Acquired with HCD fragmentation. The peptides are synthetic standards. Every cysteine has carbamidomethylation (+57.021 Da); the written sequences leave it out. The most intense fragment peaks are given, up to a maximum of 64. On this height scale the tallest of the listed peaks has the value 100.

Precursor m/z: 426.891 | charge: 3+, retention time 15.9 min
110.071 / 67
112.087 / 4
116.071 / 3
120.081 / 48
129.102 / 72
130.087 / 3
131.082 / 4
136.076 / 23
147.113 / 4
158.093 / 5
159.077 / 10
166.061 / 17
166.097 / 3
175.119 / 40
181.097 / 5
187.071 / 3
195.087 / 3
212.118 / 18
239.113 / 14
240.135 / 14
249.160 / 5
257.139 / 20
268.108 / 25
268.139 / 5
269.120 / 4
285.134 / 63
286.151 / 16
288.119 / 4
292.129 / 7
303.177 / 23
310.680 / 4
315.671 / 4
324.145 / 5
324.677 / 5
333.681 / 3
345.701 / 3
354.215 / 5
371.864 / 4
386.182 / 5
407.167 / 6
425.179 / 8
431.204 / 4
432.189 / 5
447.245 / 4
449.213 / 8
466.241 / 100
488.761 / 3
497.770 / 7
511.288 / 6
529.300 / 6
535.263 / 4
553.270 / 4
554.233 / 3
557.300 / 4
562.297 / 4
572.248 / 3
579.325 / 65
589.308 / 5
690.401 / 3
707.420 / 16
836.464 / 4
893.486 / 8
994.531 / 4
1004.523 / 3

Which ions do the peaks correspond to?
y1 = 175.12 | y2 = 303.18 | y3 = 466.24 | y4 = 579.33 | y5 = 707.42 | y5^2 = 354.22 | y6 = 836.46 | y7 = 893.49 | y7^2 = 447.25 | y8 = 994.53 | y8^2 = 497.77 | b2 = 285.13 | b3 = 386.18 | b5 = 572.25 | y1-NH3 = 158.09 | y2-NH3 = 286.15 | y3-NH3 = 449.21 | y4-NH3 = 562.30 | y5-NH3^2 = 345.70 | y8-H2O^2 = 488.76 | b5-H2O = 554.23 | a2 = 257.14 | int. TG-CO = 131.08 | int. TG = 159.08 | int. GE = 187.07 | int. HT = 239.11 | int. TGE = 288.12 | int. YQ = 292.13 | int. HTGE = 425.18 | immonium H = 110.07 | immonium R-NH3 = 112.09 | immonium F = 120.08 | immonium Y = 136.08

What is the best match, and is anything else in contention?
1) FHTGEKLYQR, 99%

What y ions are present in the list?
y1, y2, y3, y4, y5, y6, y7 and y8.